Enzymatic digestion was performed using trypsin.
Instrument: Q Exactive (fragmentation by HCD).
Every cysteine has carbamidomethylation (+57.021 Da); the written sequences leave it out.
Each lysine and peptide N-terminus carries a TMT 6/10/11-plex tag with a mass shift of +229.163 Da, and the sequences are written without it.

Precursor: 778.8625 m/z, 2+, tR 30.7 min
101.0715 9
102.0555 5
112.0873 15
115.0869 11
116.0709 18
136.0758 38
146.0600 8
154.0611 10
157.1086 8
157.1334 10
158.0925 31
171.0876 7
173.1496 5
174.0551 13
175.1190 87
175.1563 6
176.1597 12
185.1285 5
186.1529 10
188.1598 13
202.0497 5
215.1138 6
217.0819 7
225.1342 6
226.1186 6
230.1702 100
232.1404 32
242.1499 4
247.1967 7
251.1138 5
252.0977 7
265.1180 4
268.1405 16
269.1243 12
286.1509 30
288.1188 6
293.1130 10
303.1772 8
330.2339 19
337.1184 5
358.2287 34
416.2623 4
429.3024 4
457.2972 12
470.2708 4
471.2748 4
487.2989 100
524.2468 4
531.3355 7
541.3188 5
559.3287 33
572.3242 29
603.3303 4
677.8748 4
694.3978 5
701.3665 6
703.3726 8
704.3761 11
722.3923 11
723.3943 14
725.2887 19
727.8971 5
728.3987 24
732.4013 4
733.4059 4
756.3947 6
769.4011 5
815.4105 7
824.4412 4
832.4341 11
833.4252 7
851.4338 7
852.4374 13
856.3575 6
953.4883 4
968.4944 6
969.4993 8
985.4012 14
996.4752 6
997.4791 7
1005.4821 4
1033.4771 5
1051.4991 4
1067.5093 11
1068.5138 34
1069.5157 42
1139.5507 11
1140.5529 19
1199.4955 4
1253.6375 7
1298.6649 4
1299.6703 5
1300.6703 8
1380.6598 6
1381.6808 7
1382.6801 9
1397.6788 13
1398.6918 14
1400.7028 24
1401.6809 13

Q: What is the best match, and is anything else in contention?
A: QVDENW(diox)YEGR
Estimated confidence: 90%

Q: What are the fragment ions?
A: 101.0715: Q immonium, 102.0555: E immonium, 112.0873: R-NH3 immonium, 136.0758: Y immonium, 157.1086: y1-H2O, 158.0925: y1-NH3, 175.1190: y1, 215.1138: y2-NH3, 230.1702: cleaved tag, 232.1404: y2, 330.2339: a1, 358.2287: b1, 429.3024: a2, 457.2972: b2, 524.2468: y4, 572.3242: b3, 701.3665: b4, 725.2887: y5-NH3, 815.4105: b5, 856.3575: y6, 985.4012: y7, 1005.4821: a6, 1033.4771: b6, 1199.4955: y9

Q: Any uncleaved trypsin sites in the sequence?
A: Zero missed sites.

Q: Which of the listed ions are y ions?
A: y1, y2, y4, y6, y7 and y9.

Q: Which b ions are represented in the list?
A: b1, b2, b3, b4, b5 and b6.

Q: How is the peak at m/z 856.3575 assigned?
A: At m/z 856.3575: y6, corresponding to the last 6 residues (NWYEGR), charge 1+.